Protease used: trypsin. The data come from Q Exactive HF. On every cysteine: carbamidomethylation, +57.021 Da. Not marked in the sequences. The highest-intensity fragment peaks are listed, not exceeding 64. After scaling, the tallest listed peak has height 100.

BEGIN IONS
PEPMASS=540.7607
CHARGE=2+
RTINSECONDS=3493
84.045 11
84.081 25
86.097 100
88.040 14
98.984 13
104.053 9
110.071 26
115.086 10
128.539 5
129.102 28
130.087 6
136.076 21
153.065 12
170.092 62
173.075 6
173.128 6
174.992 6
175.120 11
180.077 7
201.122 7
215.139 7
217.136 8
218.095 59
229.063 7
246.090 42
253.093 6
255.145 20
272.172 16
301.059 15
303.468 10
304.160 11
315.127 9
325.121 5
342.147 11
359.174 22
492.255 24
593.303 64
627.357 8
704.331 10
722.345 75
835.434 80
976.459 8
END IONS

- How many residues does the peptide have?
  9 residues long.

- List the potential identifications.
  NMLETGYPR
Probability: 0.99

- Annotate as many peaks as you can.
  {"E-H2O immonium": 84.05, "L/I immonium": 86.10, "M immonium": 104.05, "Y immonium": 136.08, "y1": 175.12, "a2": 218.10, "b2-NH3": 229.06, "b2": 246.09, "y2-NH3": 255.15, "y2": 272.17, "b3-NH3": 342.15, "b3": 359.17, "y4": 492.26, "y5": 593.30, "y6-H2O": 704.33, "y6": 722.35, "y7": 835.43}

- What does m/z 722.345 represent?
  At m/z 722.345: y6, corresponding to the last 6 residues (ETGYPR), charge 1+.

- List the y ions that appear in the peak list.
  y1, y2, y4, y5, y6 and y7.

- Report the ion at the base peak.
  What appears at m/z 86.097 is L/I immonium, namely the immonium ion of leucine or isoleucine.